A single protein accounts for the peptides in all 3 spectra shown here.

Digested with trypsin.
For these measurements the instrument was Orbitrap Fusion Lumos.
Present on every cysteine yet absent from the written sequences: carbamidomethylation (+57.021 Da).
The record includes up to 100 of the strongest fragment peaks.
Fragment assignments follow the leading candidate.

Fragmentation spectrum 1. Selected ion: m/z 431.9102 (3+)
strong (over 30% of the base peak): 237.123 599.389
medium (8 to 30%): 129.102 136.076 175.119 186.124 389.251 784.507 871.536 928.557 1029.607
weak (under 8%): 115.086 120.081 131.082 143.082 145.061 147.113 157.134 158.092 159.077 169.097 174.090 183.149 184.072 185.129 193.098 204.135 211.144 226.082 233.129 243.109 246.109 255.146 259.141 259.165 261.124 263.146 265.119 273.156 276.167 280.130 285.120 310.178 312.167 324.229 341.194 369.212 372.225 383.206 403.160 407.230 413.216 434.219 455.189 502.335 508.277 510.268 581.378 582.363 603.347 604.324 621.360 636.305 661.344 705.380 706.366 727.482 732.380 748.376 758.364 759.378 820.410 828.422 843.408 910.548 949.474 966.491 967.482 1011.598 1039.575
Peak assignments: 175.119 = y1, 276.167 = y2, 389.251 = y3, 502.335 = y4, 599.389 = y5, 727.482 = y6, 784.507 = y7, 871.536 = y8, 928.557 = y9, 1029.607 = y10, 265.119 = b2, 158.092 = y1-NH3, 259.141 = y2-NH3, 372.225 = y3-NH3, 186.124 = y3-H2O++, 581.378 = y5-H2O, 582.363 = y5-NH3, 910.548 = y9-H2O, 1011.598 = y10-H2O, 237.123 = a2, 131.082 = int(TG-CO), 145.061 = int(GS), 159.077 = int(TG), 183.149 = int(PI-CO), 211.144 = int(PI), 246.109 = int(TGS), 255.146 = int(SGK-H2O), 273.156 = int(SGK), 324.229 = int(PIL), 136.076 = Y immonium
Putative IDs:
* TYTGSGKPILTR	confident

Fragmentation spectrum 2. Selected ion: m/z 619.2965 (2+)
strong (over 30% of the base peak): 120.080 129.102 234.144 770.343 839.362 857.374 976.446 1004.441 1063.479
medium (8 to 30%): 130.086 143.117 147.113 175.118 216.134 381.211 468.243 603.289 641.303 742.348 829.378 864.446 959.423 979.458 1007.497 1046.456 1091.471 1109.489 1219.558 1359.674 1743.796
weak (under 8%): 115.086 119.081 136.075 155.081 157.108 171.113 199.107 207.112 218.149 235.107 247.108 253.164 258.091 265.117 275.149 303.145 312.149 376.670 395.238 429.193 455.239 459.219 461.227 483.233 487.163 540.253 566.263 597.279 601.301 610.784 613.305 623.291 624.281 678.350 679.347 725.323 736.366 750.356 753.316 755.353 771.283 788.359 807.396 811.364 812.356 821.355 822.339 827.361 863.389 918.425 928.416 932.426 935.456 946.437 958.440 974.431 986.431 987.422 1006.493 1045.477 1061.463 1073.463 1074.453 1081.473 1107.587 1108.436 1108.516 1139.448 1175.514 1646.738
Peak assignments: 147.113 = y1, 234.144 = y2, 381.211 = y3, 468.243 = y4, 597.279 = y5, 755.353 = y7, 918.425 = y8, 1081.473 = y9, 483.233 = b3, 540.253 = b4, 641.303 = b5, 770.343 = b6, 857.374 = b7, 429.193 = b7++, 1004.441 = b8, 1091.471 = b9, 129.102 = y1-H2O, 130.086 = y1-NH3, 216.134 = y2-H2O, 1063.479 = y9-H2O, 303.145 = b2-NH3, 623.291 = b5-H2O, 624.281 = b5-NH3, 312.149 = b5-H2O++, 753.316 = b6-NH3, 376.670 = b6-H2O++, 839.362 = b7-H2O, 986.431 = b8-H2O, 987.422 = b8-NH3, 1073.463 = b9-H2O, 1074.453 = b9-NH3, 455.239 = a3, 613.305 = a5, 742.348 = a6, 829.378 = a7, 976.446 = a8, 610.784 = p-NH3++, 207.112 = int(SF-CO), 235.107 = int(SF), 120.080 = F immonium, 136.075 = Y immonium
Putative IDs:
* RYYGTESFSK	confident

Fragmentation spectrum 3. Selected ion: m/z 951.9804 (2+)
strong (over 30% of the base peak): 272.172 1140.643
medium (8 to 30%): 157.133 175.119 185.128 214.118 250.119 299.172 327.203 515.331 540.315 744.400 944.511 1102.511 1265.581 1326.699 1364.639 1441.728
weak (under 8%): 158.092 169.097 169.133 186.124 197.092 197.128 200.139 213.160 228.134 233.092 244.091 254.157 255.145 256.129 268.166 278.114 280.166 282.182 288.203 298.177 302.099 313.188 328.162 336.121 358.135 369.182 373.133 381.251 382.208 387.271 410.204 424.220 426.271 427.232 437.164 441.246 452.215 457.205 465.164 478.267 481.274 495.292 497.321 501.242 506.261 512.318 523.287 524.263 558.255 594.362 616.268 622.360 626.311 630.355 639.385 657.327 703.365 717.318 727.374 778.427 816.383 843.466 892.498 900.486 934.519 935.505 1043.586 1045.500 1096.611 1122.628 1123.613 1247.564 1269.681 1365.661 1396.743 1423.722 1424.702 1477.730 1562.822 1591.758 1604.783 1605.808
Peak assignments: 175.119 = y1, 288.203 = y2, 387.271 = y3, 515.331 = y4, 630.355 = y5, 744.400 = y6, 843.466 = y7, 944.511 = y8, 1043.586 = y9, 1140.643 = y10, 1269.681 = y11, 1326.699 = y12, 1441.728 = y13, 1604.783 = y14, 185.128 = b2, 299.172 = b3, 158.092 = y1-NH3, 497.321 = y4-H2O, 727.374 = y6-NH3, 1122.628 = y10-H2O, 1123.613 = y10-NH3, 1423.722 = y13-H2O, 1424.702 = y13-NH3, 616.268 = b6-H2O, 157.133 = a2, 169.133 = int(PV-CO), 197.128 = int(PV), 200.139 = int(IN-CO), 213.160 = int(VI), 228.134 = int(IN), 244.091 = int(DQ), 250.119 = int(NY-CO), 278.114 = int(NY), 280.166 = int(PVT-H2O), 298.177 = int(PVT), 302.099 = int(DGE), 336.121 = int(YDG), 358.135 = int(NDQ), 457.205 = int(VNDQ), 465.164 = int(YDGE), 626.311 = int(PVTVND)
Putative IDs:
* AINYDGEPVTVNDQVIR	confident
Looks chimeric with: VNVNLVYGTQVTDNDPR, 2+, precursor 952.48. Ions: 214.118 = b2, 272.172 = y2, 313.188 = b3, 427.232 = b4, 501.242 = y4, 540.315 = b5, 639.385 = b6, 717.318 = y6, 816.383 = y7, 1102.511 = y10, 1265.581 = y11, 1364.639 = y12, 1477.730 = y13

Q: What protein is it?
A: Uncharacterized protein (g.35927, A0A1B6EI96, Cuerna arida).

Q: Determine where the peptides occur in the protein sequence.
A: AINYDGEPVTVNDQVIR (66-82), RYYGTESFSK (93-102), TYTGSGKPILTR (157-168).

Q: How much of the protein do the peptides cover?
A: Covered residues: 39/217 (18%).